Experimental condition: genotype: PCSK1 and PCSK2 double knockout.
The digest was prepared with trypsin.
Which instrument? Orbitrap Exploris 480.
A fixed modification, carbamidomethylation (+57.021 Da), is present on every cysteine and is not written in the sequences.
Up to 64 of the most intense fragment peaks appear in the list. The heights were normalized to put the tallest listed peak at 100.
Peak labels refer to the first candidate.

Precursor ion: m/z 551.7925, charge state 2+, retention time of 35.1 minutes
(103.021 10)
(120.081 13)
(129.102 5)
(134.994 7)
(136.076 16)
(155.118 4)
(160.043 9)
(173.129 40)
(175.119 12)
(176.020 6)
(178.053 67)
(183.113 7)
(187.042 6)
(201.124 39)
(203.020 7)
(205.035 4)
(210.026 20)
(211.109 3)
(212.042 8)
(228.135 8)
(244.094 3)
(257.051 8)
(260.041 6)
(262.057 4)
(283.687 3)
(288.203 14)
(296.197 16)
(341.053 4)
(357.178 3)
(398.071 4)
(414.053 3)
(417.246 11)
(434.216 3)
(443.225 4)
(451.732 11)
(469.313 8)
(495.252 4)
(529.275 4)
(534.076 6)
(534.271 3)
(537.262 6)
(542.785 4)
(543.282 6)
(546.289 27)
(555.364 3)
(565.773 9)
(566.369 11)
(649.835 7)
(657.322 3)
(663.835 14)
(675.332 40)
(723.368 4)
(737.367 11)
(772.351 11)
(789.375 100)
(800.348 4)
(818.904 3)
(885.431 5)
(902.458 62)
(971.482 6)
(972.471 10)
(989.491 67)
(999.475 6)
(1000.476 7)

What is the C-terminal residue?
Arginine (R).

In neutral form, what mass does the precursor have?
Subtract 1.00728 from the m/z and multiply the result by 2: 1101.570 Da.

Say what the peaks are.
a2 (173.129), y1 (175.119), b2-H2O (183.113), b2 (201.124), int. LN (228.135), int. NE (244.094), y2 (288.203), b3-H2O (296.197), int. LNE (357.178), y3 (417.246), y7++ (451.732), y8++ (495.252), p-H2O++ (542.785), p-NH3++ (543.282), y4 (546.289), y5-H2O (657.322), y5 (675.332), y6-NH3 (772.351), y6 (789.375), y7-NH3 (885.431), y7 (902.458), y8-H2O (971.482), y8-NH3 (972.471), y8 (989.491)

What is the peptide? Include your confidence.
LSLNEEEIR
Conf.: 99%